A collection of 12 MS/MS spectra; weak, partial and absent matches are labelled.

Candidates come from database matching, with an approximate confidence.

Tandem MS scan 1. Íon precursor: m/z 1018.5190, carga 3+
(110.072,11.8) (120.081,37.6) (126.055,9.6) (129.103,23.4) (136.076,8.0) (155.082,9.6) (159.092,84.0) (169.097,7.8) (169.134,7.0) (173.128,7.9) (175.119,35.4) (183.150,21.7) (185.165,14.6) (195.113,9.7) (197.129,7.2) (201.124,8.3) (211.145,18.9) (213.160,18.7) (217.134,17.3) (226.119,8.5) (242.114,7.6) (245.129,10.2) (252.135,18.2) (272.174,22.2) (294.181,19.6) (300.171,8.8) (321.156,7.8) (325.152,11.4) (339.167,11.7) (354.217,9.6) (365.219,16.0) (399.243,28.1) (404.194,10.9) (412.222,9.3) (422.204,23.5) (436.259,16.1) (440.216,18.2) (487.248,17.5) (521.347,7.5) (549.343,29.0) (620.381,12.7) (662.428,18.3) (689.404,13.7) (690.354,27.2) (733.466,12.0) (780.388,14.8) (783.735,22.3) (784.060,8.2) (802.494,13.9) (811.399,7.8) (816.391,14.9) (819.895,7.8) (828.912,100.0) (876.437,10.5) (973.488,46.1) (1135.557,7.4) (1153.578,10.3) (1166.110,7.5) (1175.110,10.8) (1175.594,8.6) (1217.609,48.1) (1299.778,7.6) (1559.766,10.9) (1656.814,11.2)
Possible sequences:
1. LPPVAALAS(+79.97)PSSILPPGSTPFPWGGSNSLR (70%)
2. LPPVAALASPSS(+79.97)ILPPGSTPFPWGGSNSLR (10%)
3. LPPVAALASPS(+79.97)SILPPGSTPFPWGGSNSLR (10%)
The fragments leave the site open.
Measured neutral mass: 3052.535 Da
Marked peaks, assuming the first: 120.081 is immonium F, 155.082 is int PG, 159.092 is immonium W, 169.134 is int PV-CO, 173.128 is int SI-CO, 175.119 is y_1, 183.150 is a_2, 195.113 is int PP, 197.129 is int PV, 201.124 is int SI, 211.145 is b_2, 217.134 is int PF-CO, 242.114 is int PGS, 245.129 is int PF, 252.135 is int PPG, 294.181 is int PPV, 339.167 is int PPGS, 365.219 is int PPVA, 436.259 is int PPVAA, 440.216 is int PPGST, 487.248 is y_9++, 521.347 is a_6, 549.343 is b_6, 662.428 is b_7, 690.354 is y_7, 733.466 is b_8, 780.388 is y_15++, 802.494 is b_9-H3PO4, 828.912 is y_16++, 876.437 is y_8, 973.488 is y_9, 1153.578 is b_12-H2O, 1217.609 is y_11, 1299.778 is b_14-H3PO4, 1559.766 is y_15, 1656.814 is y_16

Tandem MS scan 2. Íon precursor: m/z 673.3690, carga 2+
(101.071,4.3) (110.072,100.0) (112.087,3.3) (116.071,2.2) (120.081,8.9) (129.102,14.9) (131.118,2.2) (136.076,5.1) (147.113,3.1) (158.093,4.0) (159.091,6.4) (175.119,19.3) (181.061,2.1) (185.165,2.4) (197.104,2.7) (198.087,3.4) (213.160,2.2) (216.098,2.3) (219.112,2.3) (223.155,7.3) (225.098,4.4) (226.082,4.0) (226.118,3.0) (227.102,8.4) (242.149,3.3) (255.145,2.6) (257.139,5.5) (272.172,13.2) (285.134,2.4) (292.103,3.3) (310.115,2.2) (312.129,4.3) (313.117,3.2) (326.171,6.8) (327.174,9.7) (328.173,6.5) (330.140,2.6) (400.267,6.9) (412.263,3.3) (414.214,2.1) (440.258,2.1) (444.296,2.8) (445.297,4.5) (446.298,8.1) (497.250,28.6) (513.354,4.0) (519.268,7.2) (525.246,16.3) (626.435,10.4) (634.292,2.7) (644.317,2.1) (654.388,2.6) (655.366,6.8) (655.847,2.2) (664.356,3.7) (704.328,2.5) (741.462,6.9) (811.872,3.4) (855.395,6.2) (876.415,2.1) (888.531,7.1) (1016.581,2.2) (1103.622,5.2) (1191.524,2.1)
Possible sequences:
1. QNSQFDLLKPR (90%)
Mods: none; Precursor mass error: +6.3 ppm; Measured neutral mass: 1344.723 Da; Order taken from the database: Q1-N2
Marked peaks: 101.071 is a_1, 112.087 is immonium R-NH3, 120.081 is immonium F, 158.093 is y_1-NH3, 175.119 is y_1, 225.098 is b_2-H2O, 226.082 is b_2-NH3, 255.145 is y_2-NH3, 272.172 is y_2, 312.129 is b_3-H2O, 313.117 is b_3-NH3, 330.140 is b_3, 400.267 is y_3, 513.354 is y_4, 626.435 is y_5, 664.356 is p-H2O++, 741.462 is y_6, 888.531 is y_7, 1016.581 is y_8, 1103.622 is y_9

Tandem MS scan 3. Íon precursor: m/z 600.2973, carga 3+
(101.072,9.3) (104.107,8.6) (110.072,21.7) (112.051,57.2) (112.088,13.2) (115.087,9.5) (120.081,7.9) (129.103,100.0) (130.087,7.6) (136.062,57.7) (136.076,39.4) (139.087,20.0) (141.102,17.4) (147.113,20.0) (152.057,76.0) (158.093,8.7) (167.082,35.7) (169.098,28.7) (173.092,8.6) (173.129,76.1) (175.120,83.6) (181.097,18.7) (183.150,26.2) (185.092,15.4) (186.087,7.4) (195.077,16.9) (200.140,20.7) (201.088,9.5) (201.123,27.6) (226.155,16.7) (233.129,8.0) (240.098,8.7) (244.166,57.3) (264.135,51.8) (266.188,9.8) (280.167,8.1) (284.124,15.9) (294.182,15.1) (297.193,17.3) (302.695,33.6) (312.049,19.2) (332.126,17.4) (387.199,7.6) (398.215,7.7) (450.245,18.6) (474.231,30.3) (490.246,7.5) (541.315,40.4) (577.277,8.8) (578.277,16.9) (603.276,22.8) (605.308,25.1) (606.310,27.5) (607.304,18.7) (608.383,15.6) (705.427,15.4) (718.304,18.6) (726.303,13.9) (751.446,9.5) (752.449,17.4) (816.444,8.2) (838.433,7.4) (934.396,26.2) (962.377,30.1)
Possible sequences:
1. TVAKPAKS(+79.97)PITAET(+79.97)PK (60%)
2. TVAKPAKS(+79.97)PIT(+79.97)AETPK (25%)
The fragments leave the site open.
Measured neutral mass: 1797.870 Da
Marked peaks, assuming the first: 129.103 is y_1-H2O, 130.087 is y_1-NH3, 147.113 is y_1, 173.129 is a_2, 201.123 is b_2, 226.155 is y_2-H2O, 244.166 is y_2, 726.303 is y_6

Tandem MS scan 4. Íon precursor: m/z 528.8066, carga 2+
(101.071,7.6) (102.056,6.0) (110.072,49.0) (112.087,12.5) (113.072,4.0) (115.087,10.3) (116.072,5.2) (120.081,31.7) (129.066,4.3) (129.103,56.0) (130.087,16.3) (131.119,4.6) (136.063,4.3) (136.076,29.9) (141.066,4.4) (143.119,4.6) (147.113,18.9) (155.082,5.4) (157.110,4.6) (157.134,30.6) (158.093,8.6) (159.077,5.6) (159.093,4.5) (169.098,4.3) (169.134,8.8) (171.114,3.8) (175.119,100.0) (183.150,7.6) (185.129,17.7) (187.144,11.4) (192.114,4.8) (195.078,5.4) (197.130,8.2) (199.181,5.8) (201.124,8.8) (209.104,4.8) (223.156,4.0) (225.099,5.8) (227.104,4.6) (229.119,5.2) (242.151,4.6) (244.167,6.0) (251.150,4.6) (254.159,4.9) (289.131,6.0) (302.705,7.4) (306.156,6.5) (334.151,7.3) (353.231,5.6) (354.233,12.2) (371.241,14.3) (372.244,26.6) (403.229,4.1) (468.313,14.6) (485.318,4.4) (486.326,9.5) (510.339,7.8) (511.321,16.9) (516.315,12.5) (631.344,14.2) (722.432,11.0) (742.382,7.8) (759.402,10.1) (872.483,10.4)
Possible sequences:
1. ALLQDLIDR (99%)
Mods: none; Precursor mass error: +1.1 ppm; Measured neutral mass: 1055.599 Da; Order taken from the database: A1-L2, I7-D8
Marked peaks: 101.071 is immonium Q, 112.087 is immonium R-NH3, 157.110 is y_1-H2O, 157.134 is a_2, 158.093 is y_1-NH3, 175.119 is y_1, 185.129 is b_2, 403.229 is y_3, 516.315 is y_4, 631.344 is y_5, 742.382 is y_6-NH3, 759.402 is y_6, 872.483 is y_7

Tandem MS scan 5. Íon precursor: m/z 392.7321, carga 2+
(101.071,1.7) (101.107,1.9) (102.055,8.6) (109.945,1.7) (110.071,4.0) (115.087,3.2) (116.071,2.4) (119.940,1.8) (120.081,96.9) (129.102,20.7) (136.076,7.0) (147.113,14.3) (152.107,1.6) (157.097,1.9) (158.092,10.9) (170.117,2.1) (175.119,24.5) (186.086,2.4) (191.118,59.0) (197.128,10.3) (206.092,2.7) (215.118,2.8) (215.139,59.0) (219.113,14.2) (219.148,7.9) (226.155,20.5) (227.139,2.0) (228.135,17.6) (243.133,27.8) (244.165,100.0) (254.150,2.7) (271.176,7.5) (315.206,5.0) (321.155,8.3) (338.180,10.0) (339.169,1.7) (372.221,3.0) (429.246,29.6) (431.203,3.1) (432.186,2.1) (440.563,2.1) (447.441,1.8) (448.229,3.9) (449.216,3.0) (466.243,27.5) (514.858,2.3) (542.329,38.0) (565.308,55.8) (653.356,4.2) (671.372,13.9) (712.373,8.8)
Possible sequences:
1. LELGGAPK (99%)
Mods: none; Precursor mass error: +0.8 ppm; Measured neutral mass: 783.450 Da; Order taken from the database: none
Marked peaks: 101.107 is immonium K, 102.055 is immonium E, 129.102 is y_1-H2O, 147.113 is y_1, 186.086 is int GGA, 215.139 is a_2, 226.155 is y_2-H2O, 227.139 is y_2-NH3, 228.135 is int LGG, 243.133 is b_2, 244.165 is y_2, 315.206 is y_3, 372.221 is y_4, 429.246 is y_5, 542.329 is y_6, 653.356 is y_7-H2O, 671.372 is y_7

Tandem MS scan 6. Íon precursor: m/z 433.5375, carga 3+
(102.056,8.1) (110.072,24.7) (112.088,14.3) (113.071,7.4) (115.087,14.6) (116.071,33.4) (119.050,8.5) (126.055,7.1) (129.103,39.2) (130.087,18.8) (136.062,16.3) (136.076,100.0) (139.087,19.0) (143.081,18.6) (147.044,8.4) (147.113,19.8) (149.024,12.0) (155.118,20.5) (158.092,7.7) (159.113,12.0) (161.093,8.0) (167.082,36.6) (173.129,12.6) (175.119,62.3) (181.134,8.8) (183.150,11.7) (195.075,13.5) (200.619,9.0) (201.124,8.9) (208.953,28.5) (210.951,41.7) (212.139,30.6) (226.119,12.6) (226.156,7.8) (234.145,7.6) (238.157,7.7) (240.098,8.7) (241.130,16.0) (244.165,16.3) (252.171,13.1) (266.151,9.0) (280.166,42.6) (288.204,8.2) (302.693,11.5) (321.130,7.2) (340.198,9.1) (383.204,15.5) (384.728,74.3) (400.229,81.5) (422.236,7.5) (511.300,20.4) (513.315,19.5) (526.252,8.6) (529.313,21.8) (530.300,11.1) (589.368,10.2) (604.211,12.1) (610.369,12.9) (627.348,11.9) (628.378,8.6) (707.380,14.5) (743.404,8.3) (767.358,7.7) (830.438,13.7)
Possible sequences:
1. S(+79.97)TSISDVERPK (35%)
2. ST(+79.97)SISDVERPK (30%)
3. STS(+79.97)ISDVERPK (20%)
The fragments leave the site open.
Measured neutral mass: 1297.591 Da
Marked peaks, assuming the first: 102.056 is immonium E, 112.088 is immonium R-NH3, 129.103 is y_1-H2O, 130.087 is y_1-NH3, 147.113 is y_1, 226.156 is y_2-H2O, 244.165 is y_2, 511.300 is y_4-H2O, 529.313 is y_4, 610.369 is y_5-H2O, 628.378 is y_5, 743.404 is y_6, 830.438 is y_7

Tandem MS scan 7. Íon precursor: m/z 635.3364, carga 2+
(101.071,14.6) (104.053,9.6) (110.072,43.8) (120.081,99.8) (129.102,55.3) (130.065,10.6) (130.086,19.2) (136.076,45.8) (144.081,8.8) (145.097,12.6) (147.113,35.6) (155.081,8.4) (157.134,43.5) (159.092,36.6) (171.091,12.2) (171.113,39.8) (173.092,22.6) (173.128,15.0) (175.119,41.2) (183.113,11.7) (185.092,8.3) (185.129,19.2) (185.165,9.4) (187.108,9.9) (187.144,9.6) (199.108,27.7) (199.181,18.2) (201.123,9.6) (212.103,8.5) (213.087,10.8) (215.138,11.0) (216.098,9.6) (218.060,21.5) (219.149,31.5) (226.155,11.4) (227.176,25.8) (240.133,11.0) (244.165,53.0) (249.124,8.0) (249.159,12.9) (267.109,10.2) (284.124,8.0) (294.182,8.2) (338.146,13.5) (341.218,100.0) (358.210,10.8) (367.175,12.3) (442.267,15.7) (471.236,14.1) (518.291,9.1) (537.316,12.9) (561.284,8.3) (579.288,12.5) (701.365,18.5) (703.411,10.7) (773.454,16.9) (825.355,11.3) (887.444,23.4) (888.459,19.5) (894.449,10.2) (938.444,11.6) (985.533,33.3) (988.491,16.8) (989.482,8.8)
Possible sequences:
1. ALPTWMQTPPK (99%)
Mods: none; Precursor mass error: -0.4 ppm; Measured neutral mass: 1268.658 Da; Order taken from the database: A1-L2, M6-Q7
Marked peaks: 101.071 is immonium Q, 104.053 is immonium M, 129.102 is y_1-H2O, 130.086 is y_1-NH3, 147.113 is y_1, 157.134 is a_2, 159.092 is immonium W, 185.129 is b_2, 226.155 is y_2-H2O, 244.165 is y_2, 341.218 is y_3, 442.267 is y_4, 701.365 is y_6, 887.444 is y_7, 988.491 is y_8

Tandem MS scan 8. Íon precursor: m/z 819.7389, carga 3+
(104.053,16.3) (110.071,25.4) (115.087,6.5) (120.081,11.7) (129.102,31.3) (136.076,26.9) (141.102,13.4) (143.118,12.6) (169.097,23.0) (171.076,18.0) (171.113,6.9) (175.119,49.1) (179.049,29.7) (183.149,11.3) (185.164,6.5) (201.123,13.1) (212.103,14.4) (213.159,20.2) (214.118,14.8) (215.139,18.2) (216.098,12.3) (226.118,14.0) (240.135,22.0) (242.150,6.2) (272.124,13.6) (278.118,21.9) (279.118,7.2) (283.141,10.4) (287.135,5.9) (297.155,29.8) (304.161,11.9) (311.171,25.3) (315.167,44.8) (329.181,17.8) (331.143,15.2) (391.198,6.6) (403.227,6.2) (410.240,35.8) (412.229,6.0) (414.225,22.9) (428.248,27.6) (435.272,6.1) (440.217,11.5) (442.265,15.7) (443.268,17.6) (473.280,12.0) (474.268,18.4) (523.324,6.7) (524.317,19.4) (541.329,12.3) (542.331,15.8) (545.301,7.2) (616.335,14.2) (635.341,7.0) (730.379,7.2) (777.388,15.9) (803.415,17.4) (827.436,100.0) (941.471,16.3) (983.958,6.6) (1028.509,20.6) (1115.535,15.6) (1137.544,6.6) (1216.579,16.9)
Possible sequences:
1. TSTPAPAAAAGLTMTSSNPNAAAVER (90%)
Mods: none; Precursor mass error: -0.7 ppm; Measured neutral mass: 2456.195 Da; Order taken from the database: T1-M14
Marked peaks: 104.053 is immonium M, 171.076 is b_2-H2O, 175.119 is y_1, 214.118 is int AAA, 240.135 is int APA, 242.150 is int AGL, 272.124 is b_3-H2O, 283.141 is int PNA, 287.135 is y_2-NH3, 304.161 is y_2, 311.171 is int APAA, 403.227 is y_3, 414.225 is y_8++, 440.217 is b_5-H2O, 474.268 is y_4, 545.301 is y_5, 616.335 is y_6, 730.379 is y_7, 827.436 is y_8, 941.471 is y_9, 1028.509 is y_10, 1115.535 is y_11, 1216.579 is y_12

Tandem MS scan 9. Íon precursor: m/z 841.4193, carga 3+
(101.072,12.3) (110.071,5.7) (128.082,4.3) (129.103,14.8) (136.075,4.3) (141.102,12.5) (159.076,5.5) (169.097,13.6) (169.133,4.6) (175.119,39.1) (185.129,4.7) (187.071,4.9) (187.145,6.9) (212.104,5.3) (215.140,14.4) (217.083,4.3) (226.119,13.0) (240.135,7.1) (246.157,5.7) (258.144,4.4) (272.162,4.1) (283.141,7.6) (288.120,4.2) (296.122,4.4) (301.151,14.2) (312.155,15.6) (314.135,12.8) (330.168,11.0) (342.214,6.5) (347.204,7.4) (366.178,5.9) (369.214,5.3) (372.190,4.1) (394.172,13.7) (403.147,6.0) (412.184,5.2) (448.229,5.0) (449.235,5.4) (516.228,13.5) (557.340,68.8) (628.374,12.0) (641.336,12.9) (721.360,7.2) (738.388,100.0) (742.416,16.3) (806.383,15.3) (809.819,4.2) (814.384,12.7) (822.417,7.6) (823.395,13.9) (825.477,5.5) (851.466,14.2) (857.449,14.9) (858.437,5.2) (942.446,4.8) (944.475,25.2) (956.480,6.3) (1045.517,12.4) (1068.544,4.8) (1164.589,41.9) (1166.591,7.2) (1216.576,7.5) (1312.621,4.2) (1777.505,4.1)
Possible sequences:
1. IASAAANGPAAPAGGEGNTSDNAPLTAR (90%)
Mods: none; Precursor mass error: +8.1 ppm; Measured neutral mass: 2521.236 Da; Order taken from the database: I1-A2, A4-A11, P12-E16, G17-N18, P24-L25
Marked peaks: 175.119 is y_1, 185.129 is b_2, 226.119 is int GPA, 240.135 is int PAA, 246.157 is y_2, 272.162 is b_3, 283.141 is int NAP, 301.151 is int ASAA, 347.204 is y_3, 412.184 is int PAGGE, 557.340 is y_5, 628.374 is y_6, 742.416 is y_7, 814.384 is y_17++, 857.449 is y_8, 944.475 is y_9, 1045.517 is y_10, 1216.576 is y_12

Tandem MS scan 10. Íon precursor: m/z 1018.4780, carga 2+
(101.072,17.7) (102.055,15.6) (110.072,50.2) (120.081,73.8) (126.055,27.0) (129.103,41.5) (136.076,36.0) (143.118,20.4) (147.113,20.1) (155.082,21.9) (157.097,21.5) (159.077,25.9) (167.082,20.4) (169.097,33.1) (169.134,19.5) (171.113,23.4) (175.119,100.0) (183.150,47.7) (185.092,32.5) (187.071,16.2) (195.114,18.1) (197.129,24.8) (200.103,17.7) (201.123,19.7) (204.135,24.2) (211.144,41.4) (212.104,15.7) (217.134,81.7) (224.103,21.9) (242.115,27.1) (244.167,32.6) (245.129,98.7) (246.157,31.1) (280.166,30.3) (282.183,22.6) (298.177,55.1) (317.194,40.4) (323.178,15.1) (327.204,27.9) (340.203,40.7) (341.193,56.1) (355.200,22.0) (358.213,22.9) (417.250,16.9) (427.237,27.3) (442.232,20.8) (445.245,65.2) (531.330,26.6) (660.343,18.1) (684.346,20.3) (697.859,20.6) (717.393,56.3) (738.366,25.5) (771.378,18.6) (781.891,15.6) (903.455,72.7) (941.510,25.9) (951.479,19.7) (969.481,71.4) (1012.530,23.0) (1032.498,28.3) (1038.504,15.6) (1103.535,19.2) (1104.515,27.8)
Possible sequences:
1. FPISPSGITS(+79.97)PTSSQQHGK (95%)
Mods: phosphorylation on S10; Precursor mass error: +0.1 ppm; Measured neutral mass: 2034.941 Da; Order taken from the database: F1-P2, P5-S10, P11-T12, S14-Q16
Marked peaks: 101.072 is immonium Q, 110.072 is immonium H, 120.081 is immonium F, 129.103 is y_1-H2O, 147.113 is y_1, 204.135 is y_2, 217.134 is a_2, 224.103 is int PSG-H2O, 242.115 is int PSG, 245.129 is b_2, 280.166 is int PIS-H2O, 298.177 is int PIS, 340.203 is b_3-H2O, 341.193 is y_3, 355.200 is int PSGI, 358.213 is b_3, 417.250 is a_4, 427.237 is b_4-H2O, 445.245 is b_4, 684.346 is y_6, 771.378 is y_7, 969.481 is y_9, 1038.504 is y_10-H3PO4

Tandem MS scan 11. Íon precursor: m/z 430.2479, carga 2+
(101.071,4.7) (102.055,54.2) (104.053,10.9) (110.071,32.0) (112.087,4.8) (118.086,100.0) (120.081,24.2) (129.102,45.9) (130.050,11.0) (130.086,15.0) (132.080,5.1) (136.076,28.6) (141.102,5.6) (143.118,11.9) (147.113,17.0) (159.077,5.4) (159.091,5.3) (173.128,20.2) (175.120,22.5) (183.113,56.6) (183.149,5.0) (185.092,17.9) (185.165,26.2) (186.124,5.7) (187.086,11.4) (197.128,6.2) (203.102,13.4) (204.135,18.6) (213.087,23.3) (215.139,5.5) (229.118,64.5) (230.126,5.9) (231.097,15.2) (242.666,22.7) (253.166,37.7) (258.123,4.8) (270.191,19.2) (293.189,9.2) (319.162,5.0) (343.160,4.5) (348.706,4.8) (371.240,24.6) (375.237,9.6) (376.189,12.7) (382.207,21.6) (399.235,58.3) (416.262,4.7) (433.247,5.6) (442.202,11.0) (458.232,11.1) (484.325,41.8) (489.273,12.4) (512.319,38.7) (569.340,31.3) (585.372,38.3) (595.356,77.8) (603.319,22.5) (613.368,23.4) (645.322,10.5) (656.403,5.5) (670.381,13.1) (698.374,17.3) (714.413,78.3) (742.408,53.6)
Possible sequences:
1. LREITEV (95%)
Mods: none; Precursor mass error: +0.2 ppm; Measured neutral mass: 858.481 Da; Order taken from the database: L1-R2
Marked peaks: 102.055 is immonium E, 112.087 is immonium R-NH3, 118.086 is y_1, 229.118 is y_2-H2O, 253.166 is b_2-NH3, 270.191 is b_2, 371.240 is a_3, 382.207 is b_3-NH3, 399.235 is b_3, 484.325 is a_4, 512.319 is b_4, 585.372 is a_5, 595.356 is b_5-H2O, 613.368 is b_5, 714.413 is a_6, 742.408 is b_6

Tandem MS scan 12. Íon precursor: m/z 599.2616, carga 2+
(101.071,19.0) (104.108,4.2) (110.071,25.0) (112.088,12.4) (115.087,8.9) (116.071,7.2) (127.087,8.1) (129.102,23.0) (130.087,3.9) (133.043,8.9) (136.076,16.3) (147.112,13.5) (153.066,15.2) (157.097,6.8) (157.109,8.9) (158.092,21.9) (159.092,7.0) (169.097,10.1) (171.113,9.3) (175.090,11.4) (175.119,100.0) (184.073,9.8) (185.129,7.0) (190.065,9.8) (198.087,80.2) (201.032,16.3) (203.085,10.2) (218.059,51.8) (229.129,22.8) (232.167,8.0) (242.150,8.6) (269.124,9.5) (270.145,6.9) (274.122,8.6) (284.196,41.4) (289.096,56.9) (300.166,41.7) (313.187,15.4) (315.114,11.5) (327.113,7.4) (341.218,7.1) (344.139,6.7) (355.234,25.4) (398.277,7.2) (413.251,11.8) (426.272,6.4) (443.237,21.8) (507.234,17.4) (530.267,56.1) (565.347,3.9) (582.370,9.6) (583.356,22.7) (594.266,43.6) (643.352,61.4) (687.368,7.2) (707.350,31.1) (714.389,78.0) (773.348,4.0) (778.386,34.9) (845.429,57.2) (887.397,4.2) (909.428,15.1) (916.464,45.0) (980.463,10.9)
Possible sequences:
1. GC(+57.02)AMALSGM(+15.99)GAR (99%)
Mods: carbamidomethylation on C2 and oxidation on M9; Precursor mass error: -1.2 ppm; Measured neutral mass: 1196.509 Da; Order taken from the database: G1-C2, G8-A11
Marked peaks: 112.088 is immonium R-NH3, 133.043 is immonium C(cam), 157.109 is y_1-H2O, 158.092 is y_1-NH3, 175.119 is y_1, 190.065 is a_2, 218.059 is b_2, 229.129 is y_2-NH3, 274.122 is int AMA, 289.096 is b_3, 443.237 is y_5-CH4SO, 507.234 is y_5, 530.267 is y_6-CH4SO, 594.266 is y_6, 643.352 is y_7-CH4SO, 707.350 is y_7, 714.389 is y_8-CH4SO, 778.386 is y_8, 845.429 is y_9-CH4SO, 909.428 is y_9, 916.464 is y_10-CH4SO, 980.463 is y_10

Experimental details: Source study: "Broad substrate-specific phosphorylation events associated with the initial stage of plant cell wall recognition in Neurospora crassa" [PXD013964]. The sample analysed here came from Neurospora crassa. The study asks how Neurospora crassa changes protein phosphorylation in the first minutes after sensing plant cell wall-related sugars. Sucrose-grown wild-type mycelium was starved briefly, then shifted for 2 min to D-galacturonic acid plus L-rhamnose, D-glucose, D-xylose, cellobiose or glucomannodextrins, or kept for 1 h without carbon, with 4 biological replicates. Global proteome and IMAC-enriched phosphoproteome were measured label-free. Mycelia lysed, reduced, alkylated, trypsin digested, C18 desalted; 200 µg peptides enriched for phosphopeptides by Fe3+-NTA IMAC; label-free LC-MS/MS on Q Exactive (HF) for global and phospho-proteome. Digestion of the proteins employed trypsin.